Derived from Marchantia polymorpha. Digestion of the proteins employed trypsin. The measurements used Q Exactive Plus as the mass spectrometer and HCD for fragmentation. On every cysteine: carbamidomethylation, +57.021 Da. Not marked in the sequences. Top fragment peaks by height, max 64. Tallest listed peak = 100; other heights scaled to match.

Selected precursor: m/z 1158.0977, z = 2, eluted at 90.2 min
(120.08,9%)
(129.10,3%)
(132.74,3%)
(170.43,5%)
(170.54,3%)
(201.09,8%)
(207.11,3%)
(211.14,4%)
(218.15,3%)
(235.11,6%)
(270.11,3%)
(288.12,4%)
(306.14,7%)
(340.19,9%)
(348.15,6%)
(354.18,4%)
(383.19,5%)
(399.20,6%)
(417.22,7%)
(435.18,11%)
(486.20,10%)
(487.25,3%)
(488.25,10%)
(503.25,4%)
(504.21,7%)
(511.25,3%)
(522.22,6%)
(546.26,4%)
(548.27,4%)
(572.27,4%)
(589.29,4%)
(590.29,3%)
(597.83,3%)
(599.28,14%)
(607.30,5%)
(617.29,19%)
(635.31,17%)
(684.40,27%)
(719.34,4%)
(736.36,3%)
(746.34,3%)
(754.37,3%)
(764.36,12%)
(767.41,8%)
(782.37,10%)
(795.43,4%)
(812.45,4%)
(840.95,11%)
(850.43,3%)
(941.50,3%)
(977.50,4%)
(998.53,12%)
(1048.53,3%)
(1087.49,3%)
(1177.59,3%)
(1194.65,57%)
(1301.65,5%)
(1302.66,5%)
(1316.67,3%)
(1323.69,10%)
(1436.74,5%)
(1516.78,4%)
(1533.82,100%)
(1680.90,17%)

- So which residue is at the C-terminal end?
  Lysine (K)

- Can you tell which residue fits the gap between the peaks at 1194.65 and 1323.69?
  Delta = 129.04; match: glutamate (E) (residue mass 129.04).

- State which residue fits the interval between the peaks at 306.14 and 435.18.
  gap=129.04; residue=glutamate (E); residue mass=129.04

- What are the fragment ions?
  218.15 y2 +AK
684.40 y6
812.45 y7 +Q
941.50 y8 +E
998.53 y9 +G
1194.65 y11 +PV
597.83 y11++
1323.69 y12 +E
1533.82 y14 +PL
767.41 y14++
1680.90 y15 +F
840.95 y15++
235.11 b2 +SF
306.14 b3 +A
435.18 b4 +E
522.22 b5 +S
635.31 b6 +L
782.37 b7 +F
129.10 y1-H2O
795.43 y7-NH3
1516.78 y14-NH3
504.21 b5-H2O
617.29 b6-H2O
764.36 b7-H2O
207.11 a2
607.30 a6
754.37 a7
201.09 AE internal
211.14 PL internal
270.11 AES-H2O internal
288.12 AES internal
340.19 PLE internal
348.15 FAE internal
354.18 QPQ internal
383.19 EPVG internal
487.25 FPLE internal
511.25 PVGEQ internal
120.08 immonium F

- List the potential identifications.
  SFAESLFPLEPVGEQPQQLAK
Estimated confidence: 99%

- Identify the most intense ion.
  For m/z 1533.82, the assignment is y14: the last 14 residues (PLEPVGEQPQQLAK), charge 1+.

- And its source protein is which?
  Aminotransferase class V domain-containing protein (Mp_7g01070, A0AAF6BUX9), residues 70 to 90; number of other genes with the same peptide: 1.

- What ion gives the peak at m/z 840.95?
  The signal at m/z 840.95 corresponds to y15++, namely the last 15 residues (FPLEPVGEQPQQLAK), charge 2+.

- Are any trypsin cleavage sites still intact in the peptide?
  No, none.